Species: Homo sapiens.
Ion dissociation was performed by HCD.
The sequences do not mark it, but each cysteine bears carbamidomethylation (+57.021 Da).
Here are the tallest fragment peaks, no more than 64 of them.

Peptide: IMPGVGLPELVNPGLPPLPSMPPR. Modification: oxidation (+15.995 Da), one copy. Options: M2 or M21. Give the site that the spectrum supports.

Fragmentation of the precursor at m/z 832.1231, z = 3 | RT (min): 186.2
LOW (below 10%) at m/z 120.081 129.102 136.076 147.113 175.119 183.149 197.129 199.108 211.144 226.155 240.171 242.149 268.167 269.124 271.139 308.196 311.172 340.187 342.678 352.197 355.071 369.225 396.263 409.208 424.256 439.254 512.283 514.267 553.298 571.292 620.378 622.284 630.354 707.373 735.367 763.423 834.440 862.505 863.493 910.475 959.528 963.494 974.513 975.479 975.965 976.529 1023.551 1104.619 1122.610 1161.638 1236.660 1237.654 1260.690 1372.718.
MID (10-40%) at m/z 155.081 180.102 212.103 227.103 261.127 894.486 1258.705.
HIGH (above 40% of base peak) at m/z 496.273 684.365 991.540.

Localization to M2 is in line with y9++ at 496.273, b7 at 684.365 and y9 at 991.540; localization to M21 is not. Assigned site M2: IM[Oxidation]PGVGLPELVNPGLPPLPSMPPR.

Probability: 0.99
What each peak is: internal PG = 155.081 | y1 = 175.119 | internal LP-CO = 183.149 | b2-CH4SO = 197.129 | internal PE-CO = 199.108 | internal LP = 211.144 | internal NP = 212.103 | internal PE = 227.103 | b2 = 261.127 | internal GLP = 268.167 | internal NPG = 269.124 | internal LPP = 308.196 | internal VNP = 311.172 | internal LPE = 340.187 | y6++ = 342.678 | y3-NH3 = 352.197 | y3 = 369.225 | internal LVNP = 424.256 | internal PELV = 439.254 | y9++ = 496.273 | b5 = 514.267 | internal PELVN = 553.298 | b6 = 571.292 | b7-CH4SO = 620.378 | b7 = 684.365 | b8-H2O = 763.423 | y8 = 894.486 | b9 = 910.475 | y9-NH3 = 974.513 | y9 = 991.540 | b10 = 1023.551 | y10 = 1104.619 | b11 = 1122.610 | y11 = 1161.638 | b12 = 1236.660 | y12 = 1258.705 | y13 = 1372.718